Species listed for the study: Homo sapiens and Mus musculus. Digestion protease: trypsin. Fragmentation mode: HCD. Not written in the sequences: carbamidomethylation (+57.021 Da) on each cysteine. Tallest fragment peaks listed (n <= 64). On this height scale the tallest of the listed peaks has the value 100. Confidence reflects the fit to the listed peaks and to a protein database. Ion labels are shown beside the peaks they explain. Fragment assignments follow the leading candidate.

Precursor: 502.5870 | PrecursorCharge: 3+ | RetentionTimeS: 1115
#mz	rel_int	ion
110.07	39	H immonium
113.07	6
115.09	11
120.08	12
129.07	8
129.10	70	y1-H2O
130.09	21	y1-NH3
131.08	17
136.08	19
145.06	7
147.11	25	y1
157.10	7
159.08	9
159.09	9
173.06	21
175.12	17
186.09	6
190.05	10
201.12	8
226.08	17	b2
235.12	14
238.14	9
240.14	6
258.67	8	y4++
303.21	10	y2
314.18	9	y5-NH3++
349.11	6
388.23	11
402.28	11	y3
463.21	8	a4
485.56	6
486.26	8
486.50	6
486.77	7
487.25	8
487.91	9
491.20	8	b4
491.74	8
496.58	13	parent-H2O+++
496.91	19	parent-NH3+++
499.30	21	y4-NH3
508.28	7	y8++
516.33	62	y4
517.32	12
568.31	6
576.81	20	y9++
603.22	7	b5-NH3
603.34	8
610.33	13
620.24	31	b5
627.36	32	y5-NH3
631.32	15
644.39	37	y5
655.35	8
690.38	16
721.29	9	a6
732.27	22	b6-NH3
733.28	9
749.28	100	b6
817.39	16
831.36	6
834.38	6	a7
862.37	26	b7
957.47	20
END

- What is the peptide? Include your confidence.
  - [Gln->pyro-Glu]-QNQHEELQNVRK: 99%

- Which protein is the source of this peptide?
  Atlastin-2 (ATL2, Q8NHH9, Homo sapiens), residues 271 to 282; the same sequence is also encoded elsewhere (other genes: 1).

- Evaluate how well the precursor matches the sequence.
  The calculated m/z is 502.5867, so the error is +0.6 ppm.

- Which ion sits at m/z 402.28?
  The signal at m/z 402.28 corresponds to y3, namely the last 3 residues (VRK), charge 1+.